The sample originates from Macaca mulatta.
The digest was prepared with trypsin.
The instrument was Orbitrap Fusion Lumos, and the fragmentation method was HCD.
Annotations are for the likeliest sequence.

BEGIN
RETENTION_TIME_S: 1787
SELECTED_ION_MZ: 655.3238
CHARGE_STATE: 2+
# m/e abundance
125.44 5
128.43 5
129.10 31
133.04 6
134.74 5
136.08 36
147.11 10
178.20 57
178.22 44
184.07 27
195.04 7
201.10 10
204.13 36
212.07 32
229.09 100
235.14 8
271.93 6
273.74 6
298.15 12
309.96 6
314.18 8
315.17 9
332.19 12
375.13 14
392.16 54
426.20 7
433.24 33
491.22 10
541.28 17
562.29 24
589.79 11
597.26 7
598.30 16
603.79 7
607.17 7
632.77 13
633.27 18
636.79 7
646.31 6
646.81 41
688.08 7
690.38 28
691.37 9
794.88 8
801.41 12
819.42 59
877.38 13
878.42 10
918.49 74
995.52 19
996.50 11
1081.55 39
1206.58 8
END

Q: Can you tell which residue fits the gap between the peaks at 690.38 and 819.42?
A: The match is glutamate (E): gap 129.04, residue mass 129.04.

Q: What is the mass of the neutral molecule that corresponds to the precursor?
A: Take the m/z, subtract 1.00728, multiply what remains by 2, and you get 1308.633 Da.

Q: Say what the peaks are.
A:
147.11	y1+
204.13	y2+
332.19	y3+
433.24	y4+
562.29	y5+
690.38	y6+
819.42	y7+
918.49	y8+
1081.55	y9+
541.28	y9++
598.30	y10++
229.09	b2+
392.16	b3+
491.22	b4+
129.10	y1-H2O+
314.18	y3-H2O+
801.41	y7-H2O+
589.79	y10-NH3++
212.07	b2-NH3+
375.13	b3-NH3+
201.10	a2+
646.31	precursor-H2O++
646.81	precursor-NH3++
136.08	Y immonium

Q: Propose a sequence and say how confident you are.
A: NNYVEKETQGK (99%)

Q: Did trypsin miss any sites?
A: Missed sites: 1, after K6.

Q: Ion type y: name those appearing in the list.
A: y1, y2, y3, y4, y5, y6, y7, y8, y9 and y10.

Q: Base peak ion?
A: m/z 229.09 is assigned as b2+, that is, the first 2 residues (NN), charge 1+.

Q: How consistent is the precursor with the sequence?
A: Referenced to the computed m/z of 655.3228, the error is +1.6 ppm.